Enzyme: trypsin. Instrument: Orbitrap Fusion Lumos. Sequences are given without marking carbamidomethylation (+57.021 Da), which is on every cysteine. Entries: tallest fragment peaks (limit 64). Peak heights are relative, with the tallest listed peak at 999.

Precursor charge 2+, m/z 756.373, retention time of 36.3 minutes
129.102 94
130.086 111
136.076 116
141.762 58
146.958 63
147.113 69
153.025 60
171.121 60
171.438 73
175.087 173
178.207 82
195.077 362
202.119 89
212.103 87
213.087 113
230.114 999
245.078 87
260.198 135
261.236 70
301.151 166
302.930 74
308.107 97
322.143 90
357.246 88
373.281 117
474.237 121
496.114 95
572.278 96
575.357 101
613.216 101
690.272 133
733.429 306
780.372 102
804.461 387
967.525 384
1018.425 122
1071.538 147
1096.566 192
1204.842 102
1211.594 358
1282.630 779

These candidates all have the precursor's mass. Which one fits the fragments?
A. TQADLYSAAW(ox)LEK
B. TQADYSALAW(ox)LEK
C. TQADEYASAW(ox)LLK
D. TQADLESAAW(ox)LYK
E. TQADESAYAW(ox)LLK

Best fit: C
b and y ions matched: 6 for A, 6 for B, 12 for C, 6 for D and 10 for E.

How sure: probable, 90%
Peak identities: 129.102 y1-H2O, 130.086 y1-NH3, 136.076 immonium Y, 147.113 y1, 202.119 a2, 212.103 b2-H2O, 213.087 b2-NH3, 230.114 b2, 245.078 internal DE, 260.198 y2, 301.151 b3, 373.281 y3, 474.237 internal SAW(ox)L, 575.357 y4, 690.272 b6-H2O, 733.429 y6, 804.461 y7, 967.525 y8, 1096.566 y9, 1211.594 y10, 1282.630 y11